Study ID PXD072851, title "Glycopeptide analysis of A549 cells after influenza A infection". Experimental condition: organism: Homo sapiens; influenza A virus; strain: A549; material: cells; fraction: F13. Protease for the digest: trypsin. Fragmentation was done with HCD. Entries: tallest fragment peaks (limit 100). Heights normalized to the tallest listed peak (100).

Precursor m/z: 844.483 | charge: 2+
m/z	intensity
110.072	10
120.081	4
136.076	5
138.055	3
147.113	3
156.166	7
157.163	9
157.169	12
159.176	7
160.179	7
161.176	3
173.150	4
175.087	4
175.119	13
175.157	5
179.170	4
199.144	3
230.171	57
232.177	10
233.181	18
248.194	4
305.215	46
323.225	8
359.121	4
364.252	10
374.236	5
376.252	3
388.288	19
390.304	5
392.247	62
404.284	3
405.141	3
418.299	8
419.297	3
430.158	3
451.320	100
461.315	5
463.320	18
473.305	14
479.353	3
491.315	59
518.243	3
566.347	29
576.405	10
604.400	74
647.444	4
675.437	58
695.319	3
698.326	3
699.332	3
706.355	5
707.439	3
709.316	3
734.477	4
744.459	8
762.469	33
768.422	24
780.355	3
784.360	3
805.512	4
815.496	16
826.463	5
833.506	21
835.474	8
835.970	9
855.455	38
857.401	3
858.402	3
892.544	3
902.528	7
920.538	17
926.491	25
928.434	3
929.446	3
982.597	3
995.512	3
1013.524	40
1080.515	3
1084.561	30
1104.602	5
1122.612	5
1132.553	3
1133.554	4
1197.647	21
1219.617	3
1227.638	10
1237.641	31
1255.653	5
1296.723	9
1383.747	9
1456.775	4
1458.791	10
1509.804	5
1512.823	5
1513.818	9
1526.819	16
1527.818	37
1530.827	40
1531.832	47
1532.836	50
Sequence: [TMTpro]-SVLASASW[Oxidation]DK[TMTpro]
Confidence in the match: very likely
Chemical formula: C63[13C]14H124N14[15N]4O23; Explained intensity: 60%; Precursor neutral mass: 1686.951 Da; Order not shown by the fragments: none
Ions assigned: y1 at 451.320; y2 at 566.347; y3 at 768.422; y4 at 855.455; y5 at 926.491; y6 at 1013.524; y7 at 1084.561; y8 at 1197.647; y9 at 1296.723; b1 at 392.247; b2 at 491.315; b3 at 604.400; b4 at 675.437; b5 at 762.469; b6 at 833.506; b7 at 920.538; b8 at 1122.612; b9 at 1237.641; y6-H2O at 995.512; b2-H2O at 473.305; b5-H2O at 744.459; b6-H2O at 815.496; b7-H2O at 902.528; b8-H2O at 1104.602; a1 at 364.252; a2 at 463.320; a3 at 576.405; a4 at 647.444; a5 at 734.477; a6 at 805.512; a7 at 892.544; parent-H2O²⁺ at 835.474; parent-NH3²⁺ at 835.970; int SW[Oxidation]D at 405.141; cleaved tag at 305.215